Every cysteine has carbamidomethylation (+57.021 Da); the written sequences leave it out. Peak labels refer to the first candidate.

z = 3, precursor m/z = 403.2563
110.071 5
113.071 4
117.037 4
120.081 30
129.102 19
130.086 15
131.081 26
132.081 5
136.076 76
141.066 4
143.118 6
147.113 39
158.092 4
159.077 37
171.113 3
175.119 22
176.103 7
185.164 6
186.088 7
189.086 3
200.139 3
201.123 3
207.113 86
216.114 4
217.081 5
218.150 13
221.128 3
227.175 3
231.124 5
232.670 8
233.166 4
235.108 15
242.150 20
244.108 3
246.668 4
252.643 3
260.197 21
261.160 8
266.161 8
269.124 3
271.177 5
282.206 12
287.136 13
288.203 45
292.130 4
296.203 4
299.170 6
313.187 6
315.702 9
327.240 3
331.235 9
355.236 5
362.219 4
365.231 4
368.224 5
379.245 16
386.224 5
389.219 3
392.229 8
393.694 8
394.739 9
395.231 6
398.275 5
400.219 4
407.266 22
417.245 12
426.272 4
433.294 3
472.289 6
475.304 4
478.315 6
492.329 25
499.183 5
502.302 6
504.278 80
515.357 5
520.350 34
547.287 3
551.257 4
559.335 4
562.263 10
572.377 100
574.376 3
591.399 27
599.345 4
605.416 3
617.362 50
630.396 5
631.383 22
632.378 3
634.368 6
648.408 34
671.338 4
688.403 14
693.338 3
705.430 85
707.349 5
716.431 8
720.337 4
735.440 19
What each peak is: y1 +R = 175.12, y2 +L = 288.20, y3 +E = 417.25, y4 +S = 504.28, y4(2+) = 252.64, y5 +L = 617.36, y6 +V = 716.43, b2 +KH = 266.16, b3 +I = 379.25, b4 +L = 492.33, b4(2+) = 246.67, b5 +V = 591.40, b5(2+) = 296.20, y1-17 = 158.09, y2-17 = 271.18, y3-17 = 400.22, b3-17 = 362.22, b4-17 = 475.30, b5-17 = 574.38, H immonium = 110.07
Sequences that fit:
1. KHILVLSELR (prob. 99%)
Molecular formula: C55H98N16O14
Share of listed intensity explained: 24%
Cleavages seen: 8 of 9
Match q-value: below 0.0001
Measured neutral mass: 1206.747 Da
Looks chimeric with: TGQLFLK (2+, m/z 403.74): y1 = 147.11, b2 = 159.08, y2 = 260.20, b3 = 287.14, y3 = 407.27, y4 = 520.35, b5 = 547.29, y5 = 648.41, y6 = 705.43

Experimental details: Sample species: Mus musculus. Nuclear/cytoplasmic protein kit extraction, sonication, acetone precipitation, trypsin digestion, DTT/IAA; nanoLC (EASY-nLC 1200, 25 cm C18, 90 min gradient) on Orbitrap Exploris 480 with FAIMS (-45/-65 V), DDA top-25 HCD. Experimental condition: material: primary myoblasts; genotype: floxed control (Tnf flox); time: 2 days differentiation; extract: nuclear protein fraction. Peptides were generated by digestion with trypsin. For these measurements the instrument was Orbitrap Exploris 480 and fragmentation was done by HCD.